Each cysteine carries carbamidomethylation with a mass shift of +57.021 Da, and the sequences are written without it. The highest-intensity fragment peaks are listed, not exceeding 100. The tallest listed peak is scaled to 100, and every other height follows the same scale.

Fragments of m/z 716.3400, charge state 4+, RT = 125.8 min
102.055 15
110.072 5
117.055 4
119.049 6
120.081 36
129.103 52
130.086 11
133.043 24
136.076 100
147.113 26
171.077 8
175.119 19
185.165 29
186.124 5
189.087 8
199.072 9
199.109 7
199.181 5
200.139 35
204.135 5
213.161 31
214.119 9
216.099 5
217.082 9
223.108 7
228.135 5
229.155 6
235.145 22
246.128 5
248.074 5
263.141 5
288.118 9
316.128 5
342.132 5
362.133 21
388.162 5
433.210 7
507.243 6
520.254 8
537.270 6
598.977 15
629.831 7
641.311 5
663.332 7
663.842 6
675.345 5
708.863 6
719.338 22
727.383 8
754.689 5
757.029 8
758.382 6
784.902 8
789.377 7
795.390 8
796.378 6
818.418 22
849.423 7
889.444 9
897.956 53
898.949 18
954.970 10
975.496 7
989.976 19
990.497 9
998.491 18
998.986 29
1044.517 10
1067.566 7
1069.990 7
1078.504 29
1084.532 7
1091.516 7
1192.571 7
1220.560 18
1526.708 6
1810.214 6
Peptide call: ESYVNLCSNPEDKLQIYRDNFEK picked at isotope +1 (low); or ESYVN(+0.98)LCSNPEDKLQIYRDNFEK (very low)
Deamidation and a 13C precursor both add about 1 Da.
Fragment ions for the first candidate:
- a1+, 102.06
- imm F, 120.08
- y1-H2O+, 129.10
- y1-NH3+, 130.09
- imm C(cam), 133.04
- imm Y, 136.08
- y1+, 147.11
- internal VN-CO, 186.12
- a2+, 189.09
- b2-H2O+, 199.07
- internal NL-CO, 200.14
- internal VN, 214.12
- b2+, 217.08
- internal NL, 228.14
- b3-H2O+, 362.13
- internal NLC, 388.16
- y4+, 537.27
- y14+++, 598.98
- y17+++, 719.34
- y11++, 727.38
- y18+++, 757.03
- y12++, 784.90
- y13++, 849.42
- y14-NH3++, 889.44
- y14++, 897.96
- y15++, 954.97
- y16-NH3++, 989.98
- y16++, 998.49
- y16++ M+1, 998.99
- y17-NH3++, 1069.99
- y17++, 1078.50
- y8+, 1084.53

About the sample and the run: The biological material was derived from Homo sapiens. Recorded for this sample: material: peripheral blood mononuclear cells; treatment: inflammatory stimulation plus dexamethasone; extract: cytoplasmic proteins. Proteins were subjected to digestion with trypsin. Fragmentation was done with HCD.